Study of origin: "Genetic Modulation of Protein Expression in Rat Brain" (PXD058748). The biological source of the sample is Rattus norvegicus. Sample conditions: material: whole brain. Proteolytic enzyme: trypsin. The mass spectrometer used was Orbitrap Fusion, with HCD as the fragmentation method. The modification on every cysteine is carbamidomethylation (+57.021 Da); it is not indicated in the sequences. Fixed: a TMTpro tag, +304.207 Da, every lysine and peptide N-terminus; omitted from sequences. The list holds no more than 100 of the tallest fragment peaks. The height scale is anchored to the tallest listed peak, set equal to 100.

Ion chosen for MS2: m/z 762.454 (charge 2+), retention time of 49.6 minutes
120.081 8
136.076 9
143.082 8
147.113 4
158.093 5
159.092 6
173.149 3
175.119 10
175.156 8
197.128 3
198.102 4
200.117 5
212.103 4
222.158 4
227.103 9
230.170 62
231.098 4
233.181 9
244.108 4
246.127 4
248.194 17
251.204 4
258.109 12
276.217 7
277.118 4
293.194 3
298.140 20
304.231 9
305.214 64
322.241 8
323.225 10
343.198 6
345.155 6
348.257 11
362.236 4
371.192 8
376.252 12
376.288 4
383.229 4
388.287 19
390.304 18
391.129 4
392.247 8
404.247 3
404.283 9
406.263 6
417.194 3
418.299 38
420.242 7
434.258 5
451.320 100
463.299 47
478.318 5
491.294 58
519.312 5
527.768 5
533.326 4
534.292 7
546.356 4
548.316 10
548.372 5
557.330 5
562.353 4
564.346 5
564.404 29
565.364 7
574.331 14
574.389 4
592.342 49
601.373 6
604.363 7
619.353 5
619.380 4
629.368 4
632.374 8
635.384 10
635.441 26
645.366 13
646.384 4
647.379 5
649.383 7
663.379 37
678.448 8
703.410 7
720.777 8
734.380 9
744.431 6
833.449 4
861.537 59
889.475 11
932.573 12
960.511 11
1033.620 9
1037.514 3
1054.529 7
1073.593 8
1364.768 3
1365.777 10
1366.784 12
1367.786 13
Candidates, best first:
1. WTAPEALK (high, 90%)
PTMs: only the fixed ones; Monoisotopic mass: 1522.9005 Da; Intensity explained: 49%; Cleavages seen: 6 of 7; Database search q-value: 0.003; Protein match: Megakaryocyte-associated tyrosine-protein kinase (Matk, P41243); Observed mass: 1522.893 Da
Assignments:
imm. W: 159.092
internal-PE: 227.103
internal-APE: 298.140
tag ion: 305.214
y1: 451.320
a1: 463.299
b1: 491.294
a2: 564.346
y2: 564.404
b2-H2O: 574.331
b2: 592.342
a3: 635.384
y3: 635.441
b3-H2O: 645.366
b3: 663.379
y5: 861.537
b5: 889.475
y6: 932.573
b6: 960.511
y7: 1033.620
b7: 1073.593